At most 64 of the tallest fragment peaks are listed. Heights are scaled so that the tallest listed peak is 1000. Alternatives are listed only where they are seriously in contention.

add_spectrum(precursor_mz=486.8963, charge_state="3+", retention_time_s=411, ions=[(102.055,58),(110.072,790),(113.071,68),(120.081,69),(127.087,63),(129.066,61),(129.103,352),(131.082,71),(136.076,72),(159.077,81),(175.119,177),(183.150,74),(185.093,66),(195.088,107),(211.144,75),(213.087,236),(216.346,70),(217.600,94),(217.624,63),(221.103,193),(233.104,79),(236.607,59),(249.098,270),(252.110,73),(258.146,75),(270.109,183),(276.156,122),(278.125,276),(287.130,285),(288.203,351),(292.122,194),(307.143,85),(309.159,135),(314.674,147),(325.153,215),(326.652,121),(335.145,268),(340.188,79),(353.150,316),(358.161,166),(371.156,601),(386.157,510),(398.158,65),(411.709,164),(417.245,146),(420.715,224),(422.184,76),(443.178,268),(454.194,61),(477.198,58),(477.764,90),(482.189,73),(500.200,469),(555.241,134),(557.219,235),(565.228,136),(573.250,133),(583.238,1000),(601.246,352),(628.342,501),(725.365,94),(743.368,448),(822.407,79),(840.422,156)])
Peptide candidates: {"[Gln->pyro-Glu]-QHHGGTPDGTAEIR": 0.99}
PTMs: cyclisation to pyroglutamate on the N-terminus | Calculated mass: 1457.6648 Da | Explained intensity: 65% | Protein's organism: Hermetia illucens | Stretches of unproven order: Q1-H2, P7-A11
Fragment assignments: 583.24: b6-H2O; 110.07: imm. H; 371.16: int GTPD; 386.16: b3; 628.34: y6-H2O; 500.20: b5; 743.37: y7-H2O; 601.25: b6; 288.20: y2; 249.10: b2; 443.18: b4; 213.09: b4-H2O^2+; 420.72: y8-H2O^2+; 292.12: b6-H2O^2+; 221.10: a2; 270.11: int PDG; 175.12: y1; 358.16: a3; 840.42: y8-H2O; 314.67: y6-H2O^2+; 417.25: y3; 573.25: a6; 195.09: int HG; 159.08: int GT; 252.11: int HGG; 482.19: b5-H2O; 131.08: int GT-CO; 398.16: b8-H2O^2+; 102.06: imm. E; 477.20: b10-H2O^2+

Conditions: Source organism: Hermetia illucens. Whole larvae collected 24 h after injection were ground in liquid nitrogen and lysed in 8 M urea with protease inhibitor, sonicated and centrifuged; peptides were collected by ultrafiltration and analysed by EASY-nLC 1200 nanoLC-MS/MS on a Q Exactive HF-X. Conditions of this sample: material: whole larvae; time: fifth-instar larvae, 24 h after challenge; treatment: untreated control; extract: 8 M urea lysate, ultrafiltration filtrate (peptides). The spectra come from peptides that were not subjected to protease digestion. The instrument in this experiment was Q Exactive HF-X; ions were fragmented by HCD.